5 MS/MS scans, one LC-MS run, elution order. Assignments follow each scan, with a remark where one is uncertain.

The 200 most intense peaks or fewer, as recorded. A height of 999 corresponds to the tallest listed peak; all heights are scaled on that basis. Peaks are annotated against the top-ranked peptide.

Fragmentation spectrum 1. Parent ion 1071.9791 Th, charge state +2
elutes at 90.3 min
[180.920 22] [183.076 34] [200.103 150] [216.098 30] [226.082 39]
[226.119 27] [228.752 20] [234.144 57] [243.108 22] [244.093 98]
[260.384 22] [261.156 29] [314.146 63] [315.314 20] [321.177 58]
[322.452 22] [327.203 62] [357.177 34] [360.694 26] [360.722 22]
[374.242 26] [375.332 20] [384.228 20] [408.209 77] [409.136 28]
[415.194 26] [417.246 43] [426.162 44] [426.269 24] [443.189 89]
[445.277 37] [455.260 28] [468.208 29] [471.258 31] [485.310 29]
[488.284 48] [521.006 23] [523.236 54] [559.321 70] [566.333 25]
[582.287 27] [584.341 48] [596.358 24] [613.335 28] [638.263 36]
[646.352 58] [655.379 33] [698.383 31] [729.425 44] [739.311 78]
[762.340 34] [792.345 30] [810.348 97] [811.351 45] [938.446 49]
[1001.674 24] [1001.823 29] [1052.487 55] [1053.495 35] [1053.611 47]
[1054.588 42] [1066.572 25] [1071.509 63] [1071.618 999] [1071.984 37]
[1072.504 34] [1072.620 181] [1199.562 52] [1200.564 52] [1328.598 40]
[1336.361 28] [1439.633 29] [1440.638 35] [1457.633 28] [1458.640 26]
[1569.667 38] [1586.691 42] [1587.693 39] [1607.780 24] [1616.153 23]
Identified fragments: 234.144 y2 +SK; 321.177 y3 +S; 408.209 y4 +S; 523.236 y5 +D; 638.263 y6 +D; 739.311 y7 +T; 810.348 y8 +A; 938.446 y9 +K; 1052.487 y10 +N; 1199.562 y11 +F; 1328.598 y12 +E; 1457.633 y13 +E; 1586.691 y14 +E; 200.103 b2 +AQ; 314.146 b3 +N; 443.189 b4 +E; 792.345 y8-H2O; 1439.633 y13-H2O; 1569.667 y14-NH3; 183.076 b2-NH3; 426.162 b4-NH3; 415.194 a4; 216.098 internal NE-CO; 226.082 internal NE-H2O; 243.108 internal QN; 244.093 internal NE; 357.177 internal NEI; 811.351 y8 M+1; 1053.495 y10 M+1; 1200.564 y11 M+1; 1440.638 y13-H2O M+1; 1458.640 y13 M+1; 1587.693 y14 M+1
Likeliest peptide: AQNEIEEEFNKATDDSSSK at M+1, 99%
Mods: none | Species: Chlorobaculum tepidum

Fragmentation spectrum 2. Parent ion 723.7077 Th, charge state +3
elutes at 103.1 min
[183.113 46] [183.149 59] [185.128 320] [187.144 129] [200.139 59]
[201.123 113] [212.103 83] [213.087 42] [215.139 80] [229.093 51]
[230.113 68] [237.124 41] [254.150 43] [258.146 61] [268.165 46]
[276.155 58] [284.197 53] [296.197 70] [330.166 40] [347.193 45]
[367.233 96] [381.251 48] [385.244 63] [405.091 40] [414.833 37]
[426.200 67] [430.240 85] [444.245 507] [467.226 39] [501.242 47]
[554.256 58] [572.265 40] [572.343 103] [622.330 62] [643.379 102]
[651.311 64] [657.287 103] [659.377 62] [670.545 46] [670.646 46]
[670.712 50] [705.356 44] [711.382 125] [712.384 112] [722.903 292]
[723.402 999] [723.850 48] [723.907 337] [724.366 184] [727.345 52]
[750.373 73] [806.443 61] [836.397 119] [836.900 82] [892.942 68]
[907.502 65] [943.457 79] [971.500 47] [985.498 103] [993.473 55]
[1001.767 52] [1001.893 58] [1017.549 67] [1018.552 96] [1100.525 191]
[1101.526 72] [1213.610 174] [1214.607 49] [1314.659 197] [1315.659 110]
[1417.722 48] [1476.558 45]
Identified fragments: nothing assigned
Likeliest peptide: no reliable match

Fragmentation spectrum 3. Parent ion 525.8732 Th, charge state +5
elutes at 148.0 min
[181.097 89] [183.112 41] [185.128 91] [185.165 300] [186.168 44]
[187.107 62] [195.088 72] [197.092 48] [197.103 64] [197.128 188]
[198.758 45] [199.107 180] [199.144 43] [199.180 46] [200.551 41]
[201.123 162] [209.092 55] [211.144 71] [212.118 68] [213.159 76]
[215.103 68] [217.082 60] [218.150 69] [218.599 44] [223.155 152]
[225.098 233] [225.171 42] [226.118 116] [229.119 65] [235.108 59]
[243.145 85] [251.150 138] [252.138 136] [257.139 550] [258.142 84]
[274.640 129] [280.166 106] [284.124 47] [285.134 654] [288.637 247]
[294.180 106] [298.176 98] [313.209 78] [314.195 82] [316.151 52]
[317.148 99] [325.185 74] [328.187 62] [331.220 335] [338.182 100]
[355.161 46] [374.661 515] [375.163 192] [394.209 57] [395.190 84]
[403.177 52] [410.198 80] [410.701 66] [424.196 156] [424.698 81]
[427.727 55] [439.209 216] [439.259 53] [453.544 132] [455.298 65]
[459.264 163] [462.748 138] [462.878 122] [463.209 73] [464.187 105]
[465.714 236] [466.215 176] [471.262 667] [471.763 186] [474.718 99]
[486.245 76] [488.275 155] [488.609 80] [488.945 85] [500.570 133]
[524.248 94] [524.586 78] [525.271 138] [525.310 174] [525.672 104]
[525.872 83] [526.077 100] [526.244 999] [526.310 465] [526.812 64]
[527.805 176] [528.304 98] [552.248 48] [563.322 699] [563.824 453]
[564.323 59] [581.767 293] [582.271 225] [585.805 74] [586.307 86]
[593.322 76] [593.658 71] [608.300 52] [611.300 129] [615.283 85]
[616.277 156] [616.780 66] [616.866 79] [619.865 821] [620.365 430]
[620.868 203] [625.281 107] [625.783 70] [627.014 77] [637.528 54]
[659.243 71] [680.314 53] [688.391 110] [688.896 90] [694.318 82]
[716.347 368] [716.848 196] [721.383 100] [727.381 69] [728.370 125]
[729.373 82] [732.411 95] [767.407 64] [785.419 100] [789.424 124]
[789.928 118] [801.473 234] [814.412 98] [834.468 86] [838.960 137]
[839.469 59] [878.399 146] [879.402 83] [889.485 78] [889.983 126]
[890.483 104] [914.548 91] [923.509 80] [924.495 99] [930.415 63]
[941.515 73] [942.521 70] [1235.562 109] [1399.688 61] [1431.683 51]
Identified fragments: 331.220 y2 +RR; 252.138 y4++ +GD; 941.515 y8; 471.262 y8++; 527.805 y9++ +L; 563.322 y10++ +A; 619.865 y11++ +L; 688.391 y12++ +H; 459.264 y12+++; 488.275 y13+++ +S; 789.424 y14++ +D; 838.960 y15++ +V; 889.485 y16++ +T; 593.322 y16+++; 285.134 b2 +HF; 439.209 b4 +PG; 288.637 b5++ +H; 317.148 b6++ +G; 374.661 b7++ +D; 424.196 b8++ +V; 474.718 b9++ +T; 524.248 b10++ +V; 581.767 b11++ +D; 625.281 b12++ +S; 462.878 b13+++ +H; 500.570 b14+++ +L; 313.209 y2-H2O; 314.195 y2-NH3; 486.245 y4-NH3; 727.381 y6-H2O; 728.370 y6-NH3; 923.509 y8-H2O; 924.495 y8-NH3; 462.748 y8-NH3++; 615.283 b6-H2O; 930.415 b9-H2O; 465.714 b9-H2O++; 616.277 b12-H2O++; 257.139 a2; 525.672 prec^5; 183.112 internal VT-H2O; 185.128 internal LA; 185.165 internal VL-CO; 187.107 internal DV-CO; 195.088 internal GH; 197.103 internal SH-CO; 197.128 internal PV; 201.123 internal VT; 211.144 internal LP; 213.159 internal VL; 215.103 internal DV; 223.155 internal HL-CO; 225.098 internal SH; 251.150 internal HL; 316.151 internal DVT; 338.182 internal SHL; 464.187 internal PGHGD; 611.300 internal PVLEGD; 186.168 internal VL-CO M+1; 258.142 a2 M+1; 375.163 b7++ M+1; 424.698 b8++ M+1; 463.209 b13+++ M+1; 466.215 b9-H2O++ M+1; 471.763 y8++ M+1; 488.609 y13+++ M+1; 488.945 y13+++ M+2; 525.872 prec^5 M+1; 526.077 prec^5 M+2; 528.304 y9++ M+1; 563.824 y10++ M+1; 564.323 y10++ M+2; 582.271 b11++ M+1; 593.658 y16+++ M+1; 616.780 b12-H2O++ M+1; 620.365 y11++ M+1; 620.868 y11++ M+2; 625.783 b12++ M+1; 688.896 y12++ M+1; 729.373 y6-NH3 M+1; 789.928 y14++ M+1; 839.469 y15++ M+1; 889.983 y16++ M+1; 890.483 y16++ M+2; 942.521 y8 M+1
Likeliest peptide: HFPGHGDVTVDSHLALPVLEGDRR at M+1, 99%
Mods: none | Species: Chlorobaculum tepidum

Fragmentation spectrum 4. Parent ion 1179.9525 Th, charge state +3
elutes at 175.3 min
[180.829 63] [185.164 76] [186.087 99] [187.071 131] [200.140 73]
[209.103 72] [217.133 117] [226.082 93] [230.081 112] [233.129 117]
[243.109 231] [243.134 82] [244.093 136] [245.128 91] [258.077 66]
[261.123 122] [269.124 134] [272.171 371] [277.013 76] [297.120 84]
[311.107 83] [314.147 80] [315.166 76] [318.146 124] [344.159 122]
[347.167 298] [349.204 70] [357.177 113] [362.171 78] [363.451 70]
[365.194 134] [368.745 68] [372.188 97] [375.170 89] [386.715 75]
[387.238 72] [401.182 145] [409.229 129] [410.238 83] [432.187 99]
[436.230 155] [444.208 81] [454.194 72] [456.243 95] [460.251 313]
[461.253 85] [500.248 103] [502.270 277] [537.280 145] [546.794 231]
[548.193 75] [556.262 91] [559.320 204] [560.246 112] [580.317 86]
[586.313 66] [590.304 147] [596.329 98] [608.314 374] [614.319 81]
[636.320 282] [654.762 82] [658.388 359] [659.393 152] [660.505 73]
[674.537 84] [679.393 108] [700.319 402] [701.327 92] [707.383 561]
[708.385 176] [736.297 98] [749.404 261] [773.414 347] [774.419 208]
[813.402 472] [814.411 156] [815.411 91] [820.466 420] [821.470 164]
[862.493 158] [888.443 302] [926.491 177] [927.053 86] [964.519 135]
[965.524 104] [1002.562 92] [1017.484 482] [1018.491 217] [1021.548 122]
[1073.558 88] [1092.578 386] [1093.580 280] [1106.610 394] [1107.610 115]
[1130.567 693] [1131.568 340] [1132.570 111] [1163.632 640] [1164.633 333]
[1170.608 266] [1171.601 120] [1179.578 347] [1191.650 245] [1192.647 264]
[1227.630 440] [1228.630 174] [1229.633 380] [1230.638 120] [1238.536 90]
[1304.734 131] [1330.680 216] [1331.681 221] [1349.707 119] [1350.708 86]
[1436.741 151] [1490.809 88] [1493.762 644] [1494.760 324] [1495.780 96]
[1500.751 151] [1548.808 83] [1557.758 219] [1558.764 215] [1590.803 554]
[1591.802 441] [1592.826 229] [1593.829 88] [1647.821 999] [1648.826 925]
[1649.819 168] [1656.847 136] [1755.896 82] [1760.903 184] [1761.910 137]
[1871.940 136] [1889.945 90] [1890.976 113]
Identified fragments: 347.167 y3 +GDR; 460.251 y4 +I; 559.320 y5 +V; 658.388 y6 +V; 773.414 y7 +D; 888.443 y8 +D; 1017.484 y9 +E; 1130.567 y10 +I; 1229.633 y11 +V; 1330.680 y12 +T; 1590.803 y14 +PY; 1647.821 y15 +G; 1760.903 y16 +I; 1889.945 y17 +E; 365.194 b3 +NIH; 436.230 b4 +A; 537.280 b5 +T; 608.314 b6 +A; 707.383 b7 +V; 820.466 b8 +I; 964.519 b10 +GS; 1021.548 b11 +G; 1092.578 b12 +A; 546.794 b12++; 1191.650 b13 +V; 596.329 b13++; 1304.734 b14 +L; 1490.809 b16 +GE; 1871.940 y17-H2O; 590.304 b6-H2O; 502.270 b11-H2O++; 200.140 a2; 580.317 a6; 679.393 a7; 187.071 internal GE; 209.103 internal HA; 226.082 internal GEG-H2O; 233.129 internal PY-CO; 243.134 internal EI; 244.093 internal GEG; 261.123 internal PY; 315.166 internal IGSG; 318.146 internal GPY; 344.159 internal PYT-H2O; 357.177 internal LGEG; 362.171 internal PYT; 461.253 y4 M+1; 659.393 y6 M+1; 708.385 b7 M+1; 774.419 y7 M+1; 821.470 b8 M+1; 965.524 b10 M+1; 1018.491 y9 M+1; 1093.580 b12 M+1; 1131.568 y10 M+1; 1132.570 y10 M+2; 1192.647 b13 M+1; 1230.638 y11 M+1; 1331.681 y12 M+1; 1591.802 y14 M+1; 1648.826 y15 M+1; 1649.819 y15 M+2; 1761.910 y16 M+1
Likeliest peptide: NIHATAVIGSGAVLGEGVEIGPYTVIEDDVVIGDR at M+2, 99%
Mods: none | Species: Chlorobaculum tepidum

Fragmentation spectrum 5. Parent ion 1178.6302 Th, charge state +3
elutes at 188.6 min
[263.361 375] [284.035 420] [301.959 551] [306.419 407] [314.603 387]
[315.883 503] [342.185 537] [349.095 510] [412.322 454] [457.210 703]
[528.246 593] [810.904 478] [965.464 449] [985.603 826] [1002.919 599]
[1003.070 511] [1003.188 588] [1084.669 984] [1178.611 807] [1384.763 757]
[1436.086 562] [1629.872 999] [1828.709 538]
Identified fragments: 985.603 y10; 1084.669 y11 +V; 1384.763 y14 +DNA; 1629.872 y17 +SSA; 342.185 internal PMI; 457.210 internal PMID; 528.246 internal PMIDA
Likeliest peptide: ILGTM[Oxidation]LGGYNVKPMIDALSSADNAVAEAAALALKK at M+1, 35%; ILGTMLGGYNVKPM[Oxidation]IDALSSADNAVAEAAALALKK at M+1, 25%

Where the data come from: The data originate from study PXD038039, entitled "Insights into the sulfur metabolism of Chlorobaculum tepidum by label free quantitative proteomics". The material is from Chlorobaculum tepidum TLS. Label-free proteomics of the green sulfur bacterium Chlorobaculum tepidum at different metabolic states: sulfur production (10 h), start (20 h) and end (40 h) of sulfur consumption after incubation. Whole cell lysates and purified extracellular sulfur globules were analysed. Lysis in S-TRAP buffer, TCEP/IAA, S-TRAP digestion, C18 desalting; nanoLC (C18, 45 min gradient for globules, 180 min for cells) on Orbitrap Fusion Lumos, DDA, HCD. Experimental condition: material: whole cell lysate; time: 20 hours post incubation. The enzyme used for digestion was trypsin. MS2 fragmentation method: HCD.